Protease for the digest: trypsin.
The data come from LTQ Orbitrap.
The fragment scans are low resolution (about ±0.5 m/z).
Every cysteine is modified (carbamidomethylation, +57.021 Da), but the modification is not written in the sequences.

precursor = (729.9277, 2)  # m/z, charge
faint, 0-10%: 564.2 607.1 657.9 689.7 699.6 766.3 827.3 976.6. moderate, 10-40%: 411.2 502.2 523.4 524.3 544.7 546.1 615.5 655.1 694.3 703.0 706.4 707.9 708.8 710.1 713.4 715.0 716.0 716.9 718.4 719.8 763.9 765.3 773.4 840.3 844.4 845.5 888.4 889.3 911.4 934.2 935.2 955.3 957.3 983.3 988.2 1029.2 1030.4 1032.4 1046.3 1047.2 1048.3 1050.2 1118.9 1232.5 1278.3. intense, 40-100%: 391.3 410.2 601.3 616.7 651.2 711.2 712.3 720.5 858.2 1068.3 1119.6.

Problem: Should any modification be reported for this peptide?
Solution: Yes, the following: a heavy SILAC label on R13.

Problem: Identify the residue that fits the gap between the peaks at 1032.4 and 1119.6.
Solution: gap=87.2; residue=serine (S); residue mass=87.0

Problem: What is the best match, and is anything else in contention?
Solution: LLISGMDQPLPLR(+6.02), high, 99%

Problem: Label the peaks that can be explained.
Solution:
712.3: b(7)-H2O or y(6)-NH3
720.5: prec-H2O 2+
601.3: y(5)
391.3: y(3)
1068.3: b(10)
616.7: y(11) 2+
1119.6: y(10)
858.2: b(8)
1032.4: y(9)
844.4: y(7)
840.3: b(8)-H2O
1232.5: y(11)
845.5: y(7) iso1
955.3: b(9)
827.3: y(7)-NH3

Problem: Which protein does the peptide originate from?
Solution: Stimulator of interferon genes protein (Sting1, Q3TBT3), residues 362 to 374.

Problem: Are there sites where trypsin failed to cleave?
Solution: The peptide contains none.

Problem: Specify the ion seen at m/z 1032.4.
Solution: The identity of the m/z 1032.4 peak is y(9): the last 9 residues (GMDQPLPLR), charge 1+.